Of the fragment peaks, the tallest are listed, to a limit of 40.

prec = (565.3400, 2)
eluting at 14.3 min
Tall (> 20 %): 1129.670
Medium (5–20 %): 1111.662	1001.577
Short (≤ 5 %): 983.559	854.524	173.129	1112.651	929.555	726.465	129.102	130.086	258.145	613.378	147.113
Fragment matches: 147.113 [y1 +K] | 929.555 [y7] | 613.378 [b5] | 726.465 [b6 +L] | 854.524 [b7 +Q] | 983.559 [b8 +E] | 129.102 [y1-H2O] | 130.086 [y1-NH3] | 258.145 [y2-H2O] | 173.129 [a2] | 1129.670 [prec]
Ranked matches:
1) SIQRKLQEK - fairly confident
Modified residues: none | Calculated monoisotopic mass: 1128.6615 Da | Explained intensity: 86% | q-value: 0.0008 | Protein's organism: Homo sapiens | Observed mass: 1128.665 Da | Order not shown by the fragments: S1-I2, Q3-K5

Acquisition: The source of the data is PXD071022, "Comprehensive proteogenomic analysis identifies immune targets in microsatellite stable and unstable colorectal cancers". In terms of species, the sample is from Homo sapiens. Conditions of this sample: material: primary tumor tissue (colon); clinical group: colorectal adenocarcinoma; extract: HLA class I peptides (W6/32 immunoprecipitation). The peptides under study were measured in the absence of a protease digestion step. These spectra were measured on Orbitrap Ascend.